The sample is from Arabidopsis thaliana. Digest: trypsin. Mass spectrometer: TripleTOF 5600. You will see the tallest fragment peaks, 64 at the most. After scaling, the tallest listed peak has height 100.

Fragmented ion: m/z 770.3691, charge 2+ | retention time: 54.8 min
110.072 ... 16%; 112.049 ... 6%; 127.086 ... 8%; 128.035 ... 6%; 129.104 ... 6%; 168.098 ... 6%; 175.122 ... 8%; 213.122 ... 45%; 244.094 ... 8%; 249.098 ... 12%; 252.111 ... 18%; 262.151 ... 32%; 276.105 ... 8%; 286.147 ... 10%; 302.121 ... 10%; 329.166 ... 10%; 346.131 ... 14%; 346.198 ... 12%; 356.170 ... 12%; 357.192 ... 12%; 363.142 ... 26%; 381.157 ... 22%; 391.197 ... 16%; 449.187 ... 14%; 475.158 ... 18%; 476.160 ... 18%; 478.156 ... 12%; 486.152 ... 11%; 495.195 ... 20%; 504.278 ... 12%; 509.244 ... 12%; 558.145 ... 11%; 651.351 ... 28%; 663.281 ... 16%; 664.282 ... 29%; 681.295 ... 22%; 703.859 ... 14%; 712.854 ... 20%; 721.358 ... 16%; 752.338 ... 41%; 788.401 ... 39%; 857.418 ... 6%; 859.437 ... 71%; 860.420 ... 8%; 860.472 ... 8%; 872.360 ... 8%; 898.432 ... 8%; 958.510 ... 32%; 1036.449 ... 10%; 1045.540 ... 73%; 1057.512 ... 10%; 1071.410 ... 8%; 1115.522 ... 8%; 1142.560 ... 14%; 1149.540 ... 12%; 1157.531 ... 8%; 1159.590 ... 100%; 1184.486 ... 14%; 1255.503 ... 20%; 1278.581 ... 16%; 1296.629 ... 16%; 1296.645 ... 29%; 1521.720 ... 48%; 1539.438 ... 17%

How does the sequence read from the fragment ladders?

Converting the precursor at m/z 770.3691 (2+) to neutral mass gives 1538.724 Da.

y ladder, starting at 19.018 for water plus a proton, read from the C-terminus:
y1 175.122: +156.104 = R
y2 262.151: +87.029 = S
y3 391.197: +129.046 = E
y4 504.278: +113.081 = L/I
y5 651.351: +147.073 = F
y6 788.401: +137.050 = H
y7 859.437: +71.036 = A
y8 958.510: +99.073 = V
y9 1045.540: +87.030 = S
y10 1159.590: +114.050 = N
y11 1296.645: +137.055 = H
Whole peptide (MH+) minus the last y ion: 243.09 = possibly D + Q, or E + N, or G + W (order not shown)

b ladder (N-terminus first), start = proton (1.007):
b2 244.094: +243.087 = possibly D + Q, or E + N, or G + W (order not shown)
b3 381.157: +137.063 = H
b4 495.195: +114.038 = N
b6 681.295: +186.100 = possibly S + V (order not shown)
b7 752.338: +71.043 = A
b9 1036.449: +284.111 = possibly F + H, or H + M(+15.99) (order not shown)
b10 1149.540: +113.091 = L/I
b11 1278.581: +129.041 = E
What is left from the last b ion to MH+ less water: 243.14 = possibly D + K, or R + S (order not shown)

Combined: {243.087}HNSVAHFLESR. These steps give only the mass of each gap. Any L could be I.

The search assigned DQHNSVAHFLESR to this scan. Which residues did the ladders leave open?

243.087: DQ, 243.086 by calculation
Total: 1538.723 Da calculated, 1538.724 Da from the precursor.

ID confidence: 99%
Fragment matches: 175.122: y1, 262.151: y2, 391.197: y3, 504.278: y4, 651.351: y5, 788.401: y6, 859.437: y7, 958.510: y8, 1045.540: y9, 1159.590: y10, 1296.645: y11, 712.854: y12(2+), 244.094: b2, 381.157: b3, 495.195: b4, 681.295: b6, 752.338: b7, 1036.449: b9, 1149.540: b10, 1278.581: b11, 1142.560: y10-NH3, 703.859: y12-H2O(2+), 363.142: b3-H2O, 663.281: b6-H2O, 872.360: b8-NH3, 252.111: int. HN, 356.170: int. AHF, 110.072: Imm-H